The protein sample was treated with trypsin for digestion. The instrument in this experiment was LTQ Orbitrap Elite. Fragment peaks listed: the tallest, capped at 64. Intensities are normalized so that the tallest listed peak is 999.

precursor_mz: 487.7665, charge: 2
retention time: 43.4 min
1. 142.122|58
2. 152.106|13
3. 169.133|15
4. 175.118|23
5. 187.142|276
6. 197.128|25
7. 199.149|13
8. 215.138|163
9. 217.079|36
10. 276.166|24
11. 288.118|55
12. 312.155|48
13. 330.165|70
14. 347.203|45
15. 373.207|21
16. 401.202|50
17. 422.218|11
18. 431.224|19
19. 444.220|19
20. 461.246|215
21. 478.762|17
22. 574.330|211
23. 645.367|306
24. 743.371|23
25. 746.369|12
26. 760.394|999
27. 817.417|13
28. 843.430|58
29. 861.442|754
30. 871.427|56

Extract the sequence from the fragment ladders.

The precursor m/z of 487.7665 at charge 2+ translates to a neutral mass of 973.518 Da.

y ladder as read from the C-terminus, with water plus a proton (19.018) as the base:
y1 175.118: +156.100 = R
y2 276.166: +101.048 = T
y3 347.203: +71.037 = A
y4 461.246: +114.043 = N
y5 574.330: +113.084 = L/I
y6 645.367: +71.037 = A
y7 760.394: +115.027 = D
y8 861.442: +101.048 = T
Whole peptide (MH+) minus the last y ion: 113.08 = L/I

b ions: N-terminus first, starting mass one proton (1.007):
b2 215.138: +214.131 = a gap, perhaps L/I + T
b3 330.165: +115.027 = D
b4 401.202: +71.037 = A

ITDALNATR is the matched peptide, and its calculated mass is 973.519 Da. The ladders do not distinguish L from I.

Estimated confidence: confident
Matched peaks:
y1	175.118
y2	276.166
y3	347.203
y4	461.246
y5	574.330
y6	645.367
y7	760.394
y8	861.442
y8++	431.224
b2	215.138
b3	330.165
b4	401.202
y4-NH3	444.220
y7-NH3	743.371
y8-H2O	843.430
y8-H2O++	422.218
b2-H2O	197.128
b3-H2O	312.155
a2	187.142
a4	373.207
p-H2O++	478.762
int(TDA)	288.118